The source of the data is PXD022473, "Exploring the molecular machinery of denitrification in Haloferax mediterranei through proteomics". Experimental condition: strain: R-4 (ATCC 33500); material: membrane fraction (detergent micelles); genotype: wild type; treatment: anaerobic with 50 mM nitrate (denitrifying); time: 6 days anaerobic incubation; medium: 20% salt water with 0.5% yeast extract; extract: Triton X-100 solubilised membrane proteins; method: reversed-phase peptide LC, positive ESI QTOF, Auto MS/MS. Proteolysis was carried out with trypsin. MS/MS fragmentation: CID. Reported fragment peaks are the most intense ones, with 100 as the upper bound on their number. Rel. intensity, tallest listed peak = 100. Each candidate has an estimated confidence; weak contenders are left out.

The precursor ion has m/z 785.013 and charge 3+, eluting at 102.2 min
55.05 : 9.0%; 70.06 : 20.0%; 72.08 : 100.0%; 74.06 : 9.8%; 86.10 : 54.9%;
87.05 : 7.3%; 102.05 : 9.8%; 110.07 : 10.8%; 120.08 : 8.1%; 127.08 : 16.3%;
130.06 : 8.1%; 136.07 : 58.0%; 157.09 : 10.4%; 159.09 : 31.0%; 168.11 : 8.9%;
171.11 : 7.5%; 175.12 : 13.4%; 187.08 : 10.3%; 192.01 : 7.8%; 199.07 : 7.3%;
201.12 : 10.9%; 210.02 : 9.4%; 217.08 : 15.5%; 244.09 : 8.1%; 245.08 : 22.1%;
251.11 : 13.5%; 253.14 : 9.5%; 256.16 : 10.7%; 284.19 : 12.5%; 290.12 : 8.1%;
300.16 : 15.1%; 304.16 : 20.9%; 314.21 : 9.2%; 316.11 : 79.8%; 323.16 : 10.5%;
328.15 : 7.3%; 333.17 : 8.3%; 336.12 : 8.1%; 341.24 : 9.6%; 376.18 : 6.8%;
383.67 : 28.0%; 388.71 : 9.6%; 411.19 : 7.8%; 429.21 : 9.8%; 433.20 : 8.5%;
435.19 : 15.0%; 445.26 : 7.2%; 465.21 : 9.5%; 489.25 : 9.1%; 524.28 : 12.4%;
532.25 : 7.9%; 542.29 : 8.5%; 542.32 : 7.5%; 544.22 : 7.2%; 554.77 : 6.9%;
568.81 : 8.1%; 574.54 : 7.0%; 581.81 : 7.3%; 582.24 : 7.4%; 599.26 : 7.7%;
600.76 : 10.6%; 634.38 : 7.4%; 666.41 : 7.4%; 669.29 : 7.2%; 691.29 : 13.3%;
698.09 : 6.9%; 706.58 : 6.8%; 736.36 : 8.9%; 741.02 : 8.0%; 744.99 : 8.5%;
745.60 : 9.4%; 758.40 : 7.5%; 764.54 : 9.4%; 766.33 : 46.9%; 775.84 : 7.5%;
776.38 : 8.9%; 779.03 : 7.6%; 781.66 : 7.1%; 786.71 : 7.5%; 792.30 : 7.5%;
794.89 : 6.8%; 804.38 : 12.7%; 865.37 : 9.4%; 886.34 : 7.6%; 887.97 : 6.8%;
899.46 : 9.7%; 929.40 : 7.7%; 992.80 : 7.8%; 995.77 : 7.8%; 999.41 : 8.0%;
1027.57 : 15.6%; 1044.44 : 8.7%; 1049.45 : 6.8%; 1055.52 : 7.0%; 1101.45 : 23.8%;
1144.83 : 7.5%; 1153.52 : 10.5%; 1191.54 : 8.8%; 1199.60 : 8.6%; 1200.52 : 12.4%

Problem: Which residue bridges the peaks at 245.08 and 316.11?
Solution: Observed difference: 71.03. Matching residue: alanine (A). Residue mass: 71.04.

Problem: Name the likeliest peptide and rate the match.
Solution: DEAVEFLWYVGDYPSYDER [99%]

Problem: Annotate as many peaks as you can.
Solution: 70.06 imm. P | 72.08 imm. V | 86.10 imm. L/I | 102.05 imm. E | 120.08 imm. F | 136.07 imm. Y | 159.09 imm. W | 171.11 internal-AV | 175.12 y_1 | 245.08 b_2 | 304.16 y_2 | 316.11 b_3 | 336.12 internal-GDY | 376.18 internal-VEF | 383.67 y_6^2 | 435.19 internal-YVGD | 465.21 y_7^2 | 544.22 b_5 | 582.24 y_4 | 600.76 y_10^2 | 669.29 y_5 | 691.29 b_6 | 766.33 y_6 | 776.38 a_7 | 804.38 b_7 | 929.40 y_7 | 1044.44 y_8 | 1101.45 y_9 | 1153.52 b_9 | 1200.52 y_10

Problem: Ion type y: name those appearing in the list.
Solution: y1, y2, y4, y5, y6, y7, y8, y9 and y10.

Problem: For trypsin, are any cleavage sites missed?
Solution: It has none.